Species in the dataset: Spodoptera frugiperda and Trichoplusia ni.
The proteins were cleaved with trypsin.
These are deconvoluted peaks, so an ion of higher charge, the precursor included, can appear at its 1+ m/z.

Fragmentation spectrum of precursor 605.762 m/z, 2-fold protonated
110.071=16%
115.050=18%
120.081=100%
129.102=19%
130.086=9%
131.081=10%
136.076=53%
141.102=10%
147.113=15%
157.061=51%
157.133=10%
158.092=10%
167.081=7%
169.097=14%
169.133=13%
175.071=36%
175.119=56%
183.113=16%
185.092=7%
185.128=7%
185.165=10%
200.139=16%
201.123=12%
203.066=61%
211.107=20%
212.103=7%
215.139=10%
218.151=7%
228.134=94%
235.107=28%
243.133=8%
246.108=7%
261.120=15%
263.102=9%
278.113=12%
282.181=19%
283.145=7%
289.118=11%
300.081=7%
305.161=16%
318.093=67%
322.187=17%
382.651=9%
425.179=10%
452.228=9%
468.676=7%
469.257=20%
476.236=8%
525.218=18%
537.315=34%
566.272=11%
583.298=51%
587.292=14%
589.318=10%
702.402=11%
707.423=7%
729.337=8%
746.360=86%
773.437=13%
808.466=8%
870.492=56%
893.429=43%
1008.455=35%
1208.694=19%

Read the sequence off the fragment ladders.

The precursor, m/z 605.762 with charge state 2+, has neutral mass 1209.509 Da.

y ions in order from the C-terminus, measured from water plus a proton (19.018):
y1 175.119: +156.101 = R
y2 322.187: +147.068 = F
y3 469.257: +147.070 = F
y4 583.298: +114.041 = N
y5 746.360: +163.062 = Y
y6 893.429: +147.069 = F
y7 1008.455: +115.026 = D
Last y ion to whole peptide (MH+): 202.06 = possibly A + M, or D + S

Start at 1.007 (a proton) and follow the b series from the N-terminus:
b2 203.066: +202.059 = possibly A + M, or D + S
b3 318.093: +115.027 = D

Together the steps give [202.059 Da]DFYNFFR, with each open stretch written as its mass.

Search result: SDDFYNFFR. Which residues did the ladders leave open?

- SD: calculated 202.059, observed 202.059
Peptide mass: 1209.509 Da (calculated).

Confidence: 99%
What each peak is: imm F at 120.08, imm Y at 136.08, y1-NH3 at 158.09, a2 at 175.07, y1 at 175.12, b2 at 203.07, int DF-CO at 235.11, int DF at 263.10, int YN at 278.11, b3-H2O at 300.08, y2-NH3 at 305.16, b3 at 318.09, y2 at 322.19, int FYN at 425.18, y3-NH3 at 452.23, y3 at 469.26, y4-NH3 at 566.27, y4 at 583.30, y5-NH3 at 729.34, y5 at 746.36, y6 at 893.43, y7 at 1008.46